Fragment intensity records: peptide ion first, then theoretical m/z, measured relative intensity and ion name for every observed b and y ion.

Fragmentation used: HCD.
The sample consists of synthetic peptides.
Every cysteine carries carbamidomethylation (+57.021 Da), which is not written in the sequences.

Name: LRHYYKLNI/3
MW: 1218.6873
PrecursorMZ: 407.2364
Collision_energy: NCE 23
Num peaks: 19
132.102 3 y1
204.129 3 b3 2+
246.145 1 y2
270.192 2 b2
285.661 1 b4 2+
359.229 1 y3
367.193 1 b5 2+
407.229 100 y6 2+
431.240 2 b6 2+
475.758 1 y7 2+
487.324 2 y4
487.782 6 b7 2+
544.804 9 b8 2+
553.809 10 y8 2+
570.315 1 b4
650.387 4 y5
733.378 2 b5
813.451 1 y6
861.473 1 b6

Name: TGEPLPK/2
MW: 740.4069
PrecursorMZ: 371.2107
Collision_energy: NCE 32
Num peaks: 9
147.113 16 y1
159.076 31 b2
227.655 2 y4 2+
244.166 100 y2
288.119 4 b3
357.250 5 y3
454.302 23 y4
583.345 3 y5
640.366 17 y6

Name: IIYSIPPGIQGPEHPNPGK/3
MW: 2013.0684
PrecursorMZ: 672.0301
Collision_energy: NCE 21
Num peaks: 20
147.113 1 y1
227.175 12 b2
301.187 1 y3
390.239 3 b3
477.271 5 b4
512.283 1 y5
530.762 1 y10 2+
590.355 3 b5
615.815 1 y12 2+
664.341 2 y13 2+
712.868 100 y14 2+
769.410 4 y15 2+
812.926 6 y16 2+
857.452 1 b16 2+
894.457 29 y17 2+
932.458 1 y9
950.999 1 y18 2+
1060.517 1 y10
1327.675 1 y13
1424.728 1 y14

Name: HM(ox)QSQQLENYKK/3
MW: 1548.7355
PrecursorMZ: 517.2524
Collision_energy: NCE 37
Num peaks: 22
147.113 39 y1
207.084 6 b3 2+
250.600 25 b4 2+
275.208 56 y2
276.661 6 y4 2+
285.102 76 b2
314.629 24 b5 2+
341.182 3 y5 2+
378.658 17 b6 2+
397.724 8 y6 2+
413.160 64 b3
435.200 8 b7 2+
438.271 39 y3
500.192 78 b4
552.314 63 y4
628.251 81 b5
681.357 100 y5
756.309 57 b6
794.441 76 y6
869.393 5 b7
922.499 20 y7
1137.590 4 y9

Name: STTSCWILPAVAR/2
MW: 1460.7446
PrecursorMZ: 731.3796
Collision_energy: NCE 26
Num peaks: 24
175.119 3 y1
189.087 7 b2
246.156 11 y2
290.135 2 b3
345.224 3 y3
377.167 4 b4
416.262 3 y4
463.285 1 y8 2+
513.314 100 y5
537.197 4 b5
543.300 8 y9 2+
586.816 2 y10 2+
626.398 77 y6
637.340 4 y11 2+
687.864 1 y12 2+
723.277 7 b6
739.482 69 y7
836.361 8 b7
925.562 63 y8
949.445 4 b8
1085.592 25 y9
1172.625 16 y10
1216.603 1 b11
1273.672 5 y11

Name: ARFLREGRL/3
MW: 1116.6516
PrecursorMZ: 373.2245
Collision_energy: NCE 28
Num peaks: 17
132.102 6 y1
188.111 1 b3 2+
228.146 23 b2
237.637 1 y4 2+
288.203 1 y2
315.688 12 y5 2+
322.703 25 b5 2+
345.224 36 y3
372.230 18 y6 2+
375.214 39 b3
387.224 8 b6 2+
415.735 10 b7 2+
445.764 100 y7 2+
474.267 44 y4
488.298 22 b4
493.786 3 b8 2+
830.463 1 b7

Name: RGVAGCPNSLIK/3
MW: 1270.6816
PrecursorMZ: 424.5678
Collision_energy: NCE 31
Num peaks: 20
147.113 18 y1
187.144 10 y3 2+
192.621 5 b4 2+
214.130 1 b2
221.132 11 b5 2+
260.197 8 y2
313.198 25 b3
336.208 20 y6 2+
373.281 4 y3
384.235 54 b4
416.223 1 y7 2+
441.257 100 b5
450.211 2 b9 2+
460.313 13 y4
601.287 23 b6
671.409 82 y6
831.439 1 y7
888.461 1 y8
899.415 1 b9
1012.499 1 b10

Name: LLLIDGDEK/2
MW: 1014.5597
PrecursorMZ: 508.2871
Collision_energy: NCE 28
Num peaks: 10
147.113 10 y1
227.175 58 b2
276.155 7 y2
340.259 10 b3
395.203 6 y7 2+
448.204 8 y4
563.231 20 y5
676.315 34 y6
789.399 100 y7
902.483 13 y8

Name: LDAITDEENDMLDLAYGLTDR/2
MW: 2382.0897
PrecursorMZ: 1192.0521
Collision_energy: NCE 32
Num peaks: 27
175.119 27 y1
229.118 50 b2
290.146 8 y2
300.155 100 b3
391.194 28 y3
413.239 10 b4
504.278 9 y4
514.287 8 b5
561.299 62 y5
629.314 4 b6
724.362 62 y6
758.357 5 b7
795.400 60 y7
887.399 4 b8
908.484 53 y8
1023.511 50 y9
1116.469 6 b10
1136.595 32 y10
1247.510 3 b11
1267.635 30 y11
1382.662 21 y12
1475.621 2 b13
1496.705 32 y13
1625.748 20 y14
1754.790 12 y15
1869.817 14 y16
1970.865 18 y17